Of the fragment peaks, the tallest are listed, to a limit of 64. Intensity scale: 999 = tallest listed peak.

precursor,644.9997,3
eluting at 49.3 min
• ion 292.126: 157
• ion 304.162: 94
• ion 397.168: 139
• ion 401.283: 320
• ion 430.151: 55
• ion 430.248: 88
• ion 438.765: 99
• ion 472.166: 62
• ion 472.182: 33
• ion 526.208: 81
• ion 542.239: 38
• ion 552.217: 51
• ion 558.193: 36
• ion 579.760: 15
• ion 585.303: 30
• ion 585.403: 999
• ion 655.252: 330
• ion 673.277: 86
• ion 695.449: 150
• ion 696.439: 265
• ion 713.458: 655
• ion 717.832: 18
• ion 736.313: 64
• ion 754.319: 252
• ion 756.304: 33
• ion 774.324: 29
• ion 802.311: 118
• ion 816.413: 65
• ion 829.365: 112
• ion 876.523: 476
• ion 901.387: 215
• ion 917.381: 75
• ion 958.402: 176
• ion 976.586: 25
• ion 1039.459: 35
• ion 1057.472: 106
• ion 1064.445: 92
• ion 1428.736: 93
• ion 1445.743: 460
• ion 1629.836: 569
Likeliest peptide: GVFPSPDEEVYQLALLR
Est. probability: 99%
PTMs: none; Formula: C89H137N21O27; Monoisotopic mass: 1931.9993 Da; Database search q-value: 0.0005; Protein match: Laccase BP76 (A0A0S3AND7); Position in protein: 353-369; Precursor neutral mass: 1931.977 Da; Residues the ladder does not order: G1-F3, P4-S5, D7-E8, L13-A14, L15-R17
Ions assigned: {"y5": 585.403, "y6": 713.458, "y14": 1629.836, "y7": 876.523, "y12": 1445.743, "internal PSPDEE": 655.252, "y3": 401.283, "y6-NH3": 696.439, "b9": 958.402, "internal YQ": 292.126, "internal PSPD": 397.168, "b8": 829.365, "b10": 1057.472, "y7 2+": 438.765, "b3": 304.162, "y12-NH3": 1428.736, "y7-NH3 2+": 430.248, "internal PSPDE": 526.208, "b10-H2O": 1039.459, "b6": 585.303}

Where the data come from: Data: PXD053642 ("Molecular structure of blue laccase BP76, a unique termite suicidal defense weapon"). Origin (species): Neocapritermes taracua. Sample details: material: purified blue laccase BP76 protein; extract: LysC and trypsin digest. The proteins were cleaved with trypsin. Run on timsTOF SCP.